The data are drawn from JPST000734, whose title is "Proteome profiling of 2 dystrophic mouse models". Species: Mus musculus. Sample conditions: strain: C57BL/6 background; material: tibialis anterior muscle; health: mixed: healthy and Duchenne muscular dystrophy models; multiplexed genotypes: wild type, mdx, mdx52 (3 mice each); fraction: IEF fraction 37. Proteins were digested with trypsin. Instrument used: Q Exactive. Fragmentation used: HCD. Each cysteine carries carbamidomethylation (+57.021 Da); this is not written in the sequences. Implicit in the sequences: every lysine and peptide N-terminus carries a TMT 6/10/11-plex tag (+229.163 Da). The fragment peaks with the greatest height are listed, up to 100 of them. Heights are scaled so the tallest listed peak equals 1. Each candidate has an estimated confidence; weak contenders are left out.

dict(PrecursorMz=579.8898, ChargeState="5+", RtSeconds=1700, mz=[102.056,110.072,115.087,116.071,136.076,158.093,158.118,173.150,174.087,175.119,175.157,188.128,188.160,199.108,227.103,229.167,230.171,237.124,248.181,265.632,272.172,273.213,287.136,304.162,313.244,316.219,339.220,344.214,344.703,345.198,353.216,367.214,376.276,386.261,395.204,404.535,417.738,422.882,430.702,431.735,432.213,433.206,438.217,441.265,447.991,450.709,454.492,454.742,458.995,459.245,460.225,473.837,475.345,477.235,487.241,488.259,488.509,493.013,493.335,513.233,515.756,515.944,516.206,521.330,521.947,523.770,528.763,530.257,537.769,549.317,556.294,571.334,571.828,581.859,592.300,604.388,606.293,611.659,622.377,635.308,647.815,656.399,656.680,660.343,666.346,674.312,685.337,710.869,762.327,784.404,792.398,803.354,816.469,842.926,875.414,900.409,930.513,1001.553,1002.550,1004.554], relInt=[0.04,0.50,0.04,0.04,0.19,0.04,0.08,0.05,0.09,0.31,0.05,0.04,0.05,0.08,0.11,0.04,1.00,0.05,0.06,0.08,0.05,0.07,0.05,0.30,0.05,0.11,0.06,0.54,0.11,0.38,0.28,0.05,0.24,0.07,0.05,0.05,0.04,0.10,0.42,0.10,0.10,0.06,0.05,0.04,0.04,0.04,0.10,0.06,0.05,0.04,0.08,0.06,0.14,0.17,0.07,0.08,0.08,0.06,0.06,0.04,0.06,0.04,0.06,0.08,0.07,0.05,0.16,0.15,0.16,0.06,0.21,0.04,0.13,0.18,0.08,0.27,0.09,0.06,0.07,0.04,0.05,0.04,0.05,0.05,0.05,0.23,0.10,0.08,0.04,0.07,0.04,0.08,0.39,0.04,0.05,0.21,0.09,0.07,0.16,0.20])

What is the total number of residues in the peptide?
The peptide has 20 residues.

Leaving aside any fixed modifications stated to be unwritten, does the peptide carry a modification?
No, none.

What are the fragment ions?
m/z 230.171: whole tag
m/z 110.072: imm(H)
m/z 430.702: b5^2
m/z 345.198: b1
m/z 175.119: y1
m/z 304.162: y2
m/z 674.312: y6
m/z 900.409: y8
m/z 136.076: imm(Y)
m/z 537.769: b7^2
m/z 528.763: b7-H2O^2
m/z 530.257: y4
m/z 606.293: b8^2
m/z 803.354: y7
m/z 710.869: y10^2
m/z 460.225: b2
m/z 265.632: y4^2
m/z 622.377: int(TYK)
m/z 487.241: b6^2
m/z 433.206: y3
m/z 516.206: int(DRED)
m/z 611.659: b11^3
m/z 438.217: b9^3
m/z 647.815: b9-H2O^2
m/z 404.535: b8^3
m/z 287.136: y2-NH3
m/z 513.233: y4-NH3
m/z 792.398: y11^2
m/z 158.093: y1-NH3
m/z 102.056: imm(E)
m/z 842.926: y12^2
m/z 450.709: y8^2

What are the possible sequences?
DDREDITHTYKYPEGSPEER, probability 0.99

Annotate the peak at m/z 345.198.
m/z 345.198 is identified as b1, representing the first residue (D), charge 1+.

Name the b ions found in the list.
b1, b2, b5, b6, b7, b8, b9 and b11.

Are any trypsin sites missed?
2, namely after R3 and K11.

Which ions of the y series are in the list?
y1, y2, y3, y4, y6, y7, y8, y10, y11 and y12.